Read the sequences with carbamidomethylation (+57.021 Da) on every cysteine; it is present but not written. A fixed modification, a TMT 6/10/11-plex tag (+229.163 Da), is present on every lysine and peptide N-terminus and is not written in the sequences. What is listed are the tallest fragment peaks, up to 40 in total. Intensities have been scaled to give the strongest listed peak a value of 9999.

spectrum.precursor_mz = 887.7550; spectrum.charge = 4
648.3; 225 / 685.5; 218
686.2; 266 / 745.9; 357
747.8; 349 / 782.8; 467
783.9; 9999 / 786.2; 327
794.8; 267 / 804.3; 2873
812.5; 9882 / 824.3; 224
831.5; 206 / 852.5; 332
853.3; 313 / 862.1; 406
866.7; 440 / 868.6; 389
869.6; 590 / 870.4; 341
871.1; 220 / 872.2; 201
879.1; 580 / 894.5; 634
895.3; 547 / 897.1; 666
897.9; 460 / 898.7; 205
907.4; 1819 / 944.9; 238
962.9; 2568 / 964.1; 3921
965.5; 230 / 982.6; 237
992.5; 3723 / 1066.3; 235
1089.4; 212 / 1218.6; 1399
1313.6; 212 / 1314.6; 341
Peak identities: 783.9 y11^2; 812.5 y12^2 +G; 897.1 y14^2 +GI; 962.9 y15^2 +M; 648.3 b4; 894.5 b6 +FV; 1313.6 b10; 907.4 b15^2; 992.5 b17^2 +IG
Top candidate: VVGYFVSGCDPTIMGIGPVPAINGALKK
Confidence in the match: 0.90
Elemental formula: C154[13C]12H270N35[15N]3O42S2; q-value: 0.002; Residues whose order the peaks leave open: V1-Y4, F5-V6, S7-D10, P11-I13, P18-K28

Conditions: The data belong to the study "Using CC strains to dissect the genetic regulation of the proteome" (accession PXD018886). Origin (species): Mus musculus. Liver proteomes from male and female mice of 58 Collaborative Cross inbred strains were profiled to study genetic and sex regulation of protein abundance and map protein QTLs. Samples were multiplexed in twelve TMT11plex sets with a pooled reference channel, each fractionated before LC-MS/MS. Recorded for this sample: material: liver; strain: Collaborative Cross inbred strains (mixed); mixed: 10 Collaborative Cross mice of both sexes plus pooled reference channel. Proteins were subjected to digestion with trypsin. How were the spectra acquired? On Orbitrap Fusion Lumos, using CID. MS2 resolution: low (0.5 m/z tolerance).